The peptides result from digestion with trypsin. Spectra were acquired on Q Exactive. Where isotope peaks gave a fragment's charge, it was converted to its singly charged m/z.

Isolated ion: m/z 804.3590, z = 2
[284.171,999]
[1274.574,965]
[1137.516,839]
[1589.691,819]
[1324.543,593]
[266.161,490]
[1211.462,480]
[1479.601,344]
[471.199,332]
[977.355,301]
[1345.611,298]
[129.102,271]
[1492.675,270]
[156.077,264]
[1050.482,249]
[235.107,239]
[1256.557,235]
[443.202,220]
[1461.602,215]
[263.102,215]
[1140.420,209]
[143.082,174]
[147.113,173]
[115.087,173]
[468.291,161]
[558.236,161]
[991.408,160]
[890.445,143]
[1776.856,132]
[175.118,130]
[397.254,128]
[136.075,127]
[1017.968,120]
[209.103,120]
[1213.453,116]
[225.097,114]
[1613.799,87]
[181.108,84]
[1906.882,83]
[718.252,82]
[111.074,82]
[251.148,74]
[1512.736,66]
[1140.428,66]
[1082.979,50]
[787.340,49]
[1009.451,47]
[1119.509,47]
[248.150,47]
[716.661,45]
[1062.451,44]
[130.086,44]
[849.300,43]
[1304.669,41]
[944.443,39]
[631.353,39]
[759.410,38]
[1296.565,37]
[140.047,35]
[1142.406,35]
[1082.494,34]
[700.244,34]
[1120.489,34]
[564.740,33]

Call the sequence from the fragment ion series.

Neutral mass 1606.703 Da (precursor m/z 804.3590, 2+).

The y ladder begins at 19.018 (water plus a proton) and is read from the C-terminus:
y1 147.113: +128.095 = K
y2 284.171: +137.058 = H
y3 397.254: +113.083 = L/I
y4 468.291: +71.037 = A
y5 631.353: +163.062 = Y
y6 759.410: +128.057 = Q
y7 890.445: +131.035 = M
y8 1050.482: +160.037 = C(+57.02)
y9 1137.516: +87.034 = S
y10 1274.574: +137.058 = H
y11 1345.611: +71.037 = A
y12 1492.675: +147.064 = F
End of the y ladder to MH+: 115.04 = D

b ladder as read from the N-terminus, with a proton (1.007) as the base:
b2 263.102: +262.095 = a gap that fits D + F, or M + M (order open)
b4 471.199: +208.097 = a gap that fits A + H (order open)
b5 558.236: +87.037 = S
b6 718.252: +160.016 = C(+57.02)
b7 849.300: +131.048 = M
b8 977.355: +128.055 = Q
b9 1140.420: +163.065 = Y
b10 1211.462: +71.042 = A
b11 1324.543: +113.081 = L/I
b12 1461.602: +137.059 = H
Subtracting water and the last b ion from MH+: 128.10 = K

The peptide DFAHSC(+57.02)MQYAIHK is the match, with a theoretical mass of 1606.702 Da. Note that the steps do not separate L from I.

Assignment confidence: near certain, 99%
Peak assignments: y1 (147.113) | y2 (284.171) | y3 (397.254) | y4 (468.291) | y5 (631.353) | y6 (759.410) | y7 (890.445) | y8 (1050.482) | y9 (1137.516) | y10 (1274.574) | y11 (1345.611) | y12 (1492.675) | b2 (263.102) | b4 (471.199) | b5 (558.236) | b6 (718.252) | b7 (849.300) | b8 (977.355) | b9 (1140.420) | b10 (1211.462) | b11 (1324.543) | b12 (1461.602) | y1-H2O (129.102) | y1-NH3 (130.086) | y2-H2O (266.161) | y9-H2O (1119.509) | y9-NH3 (1120.489) | y10-H2O (1256.557) | b6-H2O (700.244) | a2 (235.107) | a4 (443.202) | internal-AH-CO (181.108) | internal-AH (209.103) | internal-HS (225.097) | internal-IH (251.148) | Imm-Y (136.075)